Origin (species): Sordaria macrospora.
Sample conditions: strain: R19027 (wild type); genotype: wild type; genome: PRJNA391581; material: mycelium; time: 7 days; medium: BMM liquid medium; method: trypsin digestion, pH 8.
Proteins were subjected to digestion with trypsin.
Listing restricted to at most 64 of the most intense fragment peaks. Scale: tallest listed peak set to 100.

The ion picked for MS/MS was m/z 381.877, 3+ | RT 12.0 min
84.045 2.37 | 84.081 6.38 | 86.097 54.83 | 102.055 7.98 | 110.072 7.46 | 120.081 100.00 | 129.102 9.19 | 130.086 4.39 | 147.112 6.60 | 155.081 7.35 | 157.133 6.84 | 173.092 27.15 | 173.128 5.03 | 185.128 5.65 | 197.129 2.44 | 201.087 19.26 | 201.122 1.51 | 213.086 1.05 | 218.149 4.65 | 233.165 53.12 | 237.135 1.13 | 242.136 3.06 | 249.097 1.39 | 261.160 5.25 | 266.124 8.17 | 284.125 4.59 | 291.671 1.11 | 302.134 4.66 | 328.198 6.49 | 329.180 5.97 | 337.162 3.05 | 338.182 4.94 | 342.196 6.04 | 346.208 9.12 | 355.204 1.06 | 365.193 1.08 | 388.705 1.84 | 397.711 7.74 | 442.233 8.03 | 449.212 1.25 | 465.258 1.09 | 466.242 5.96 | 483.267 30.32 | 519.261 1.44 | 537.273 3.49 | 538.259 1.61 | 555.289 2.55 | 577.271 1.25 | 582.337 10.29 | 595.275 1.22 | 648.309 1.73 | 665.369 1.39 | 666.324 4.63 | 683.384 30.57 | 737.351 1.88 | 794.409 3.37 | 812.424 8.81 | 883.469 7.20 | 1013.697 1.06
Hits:
1. FIAETVHQAK (confident, 99%)
Formula: C52H82N14O15; Theoretical neutral mass: 1142.6084 Da; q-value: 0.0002; Taxon: Sordaria macrospora; Cleavage: one end was not made by the enzyme; Residues the ladder does not order: F1-I2
Peak annotations: y1 at 147.11, y2 at 218.15, y3 at 346.21, y4 at 483.27, y4++ at 242.14, y5 at 582.34, y5++ at 291.67, y6 at 683.38, y6++ at 342.20, y7 at 812.42, y8 at 883.47, y8++ at 442.23, b2 at 261.16, y1-H2O at 129.10, y1-NH3 at 130.09, y2-NH3 at 201.12, y3-H2O at 328.20, y3-NH3 at 329.18, y4-H2O at 465.26, y4-NH3 at 466.24, y6-H2O at 665.37, y7-H2O at 794.41, y7-H2O++ at 397.71, a2 at 233.17, int. IA-CO at 157.13, int. AE-CO at 173.09, int. IA at 185.13, int. AE at 201.09, int. VH at 237.14, int. HQ at 266.12, int. AET-H2O at 284.13, int. AET at 302.13, int. HQA at 337.16, int. TVH at 338.18, int. VHQ at 365.19, immonium E-H2O at 84.05, immonium K-NH3 at 84.08, immonium L/I at 86.10, immonium E at 102.06, immonium H at 110.07, immonium F at 120.08